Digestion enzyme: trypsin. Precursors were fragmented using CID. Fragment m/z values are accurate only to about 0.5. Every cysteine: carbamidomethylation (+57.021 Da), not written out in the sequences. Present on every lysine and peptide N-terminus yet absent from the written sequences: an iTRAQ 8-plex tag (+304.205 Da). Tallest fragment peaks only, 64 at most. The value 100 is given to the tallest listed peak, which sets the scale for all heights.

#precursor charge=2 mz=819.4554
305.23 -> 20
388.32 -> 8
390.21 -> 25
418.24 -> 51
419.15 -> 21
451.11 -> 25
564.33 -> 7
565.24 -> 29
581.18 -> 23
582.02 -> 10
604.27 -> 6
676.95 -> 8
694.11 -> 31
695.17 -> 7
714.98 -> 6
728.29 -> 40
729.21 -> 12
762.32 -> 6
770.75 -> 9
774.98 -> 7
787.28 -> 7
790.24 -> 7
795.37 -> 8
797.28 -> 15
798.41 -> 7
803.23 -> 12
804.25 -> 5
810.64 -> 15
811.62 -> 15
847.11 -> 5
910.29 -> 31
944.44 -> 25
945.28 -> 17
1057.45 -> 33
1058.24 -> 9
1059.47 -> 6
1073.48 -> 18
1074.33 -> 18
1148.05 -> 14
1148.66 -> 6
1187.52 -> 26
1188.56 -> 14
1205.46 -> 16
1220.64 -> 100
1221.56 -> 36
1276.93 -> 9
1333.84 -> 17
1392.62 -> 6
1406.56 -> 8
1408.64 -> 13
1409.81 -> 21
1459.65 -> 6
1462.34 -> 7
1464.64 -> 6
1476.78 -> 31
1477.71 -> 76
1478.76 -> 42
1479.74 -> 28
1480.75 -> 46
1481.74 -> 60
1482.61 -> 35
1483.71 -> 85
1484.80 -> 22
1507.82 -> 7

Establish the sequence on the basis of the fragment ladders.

The precursor's neutral mass is 1636.896 Da, given m/z 819.4554 and charge 2+.

y series from the C-terminal end, starting value H2O + H+ (19.018):
y1 451.11: +432.09 = K(+304.21)
y2 565.24: +114.13 = N
y3 694.11: +128.87 = E
y5 910.29: +216.18 = a mass that would fit D + T, or E + S
y6 1057.45: +147.16 = F
y7 1220.64: +163.19 = Y
From the last y ion up to MH+: 417.26 = L/I with the terminal +304.21

b ions, from the N-terminus, starting at a proton (1.007):
b1 418.24: +417.23 = L/I with the terminal +304.21
b2 581.18: +162.94 = Y
b3 728.29: +147.11 = F
b5 944.44: +216.15 = a mass that would fit D + T, or E + S
b6 1073.48: +129.04 = E
b7 1187.52: +114.04 = N
What is left from the last b ion to MH+ less water: 432.37 = K(+304.21)

These singly charged ions give only part of the sequence: LYF[gap 216.15]ENK. Leu and Ile weigh the same, so both are written L.

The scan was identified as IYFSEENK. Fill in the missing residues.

The gap of 216.15 is SE, calculated 216.075.
The whole peptide comes to 1636.892 Da, against 1636.896 measured.

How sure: very strong
Ion assignments: 390.21 [a1] | 418.24 [b1] | 451.11 [y1] | 565.24 [y2] | 581.18 [b2] | 582.02 [b2 13C] | 694.11 [y3] | 695.17 [y3 13C] | 728.29 [b3] | 729.21 [b3 13C] | 787.28 [a4] | 797.28 [b4-H2O] | 798.41 [b4-H2O 13C] | 810.64 [prec-H2O++] | 910.29 [y5] | 944.44 [b5] | 945.28 [b5 13C] | 1057.45 [y6] | 1073.48 [b6] | 1187.52 [b7] | 1188.56 [b7 13C] | 1220.64 [y7] | 1221.56 [y7 13C]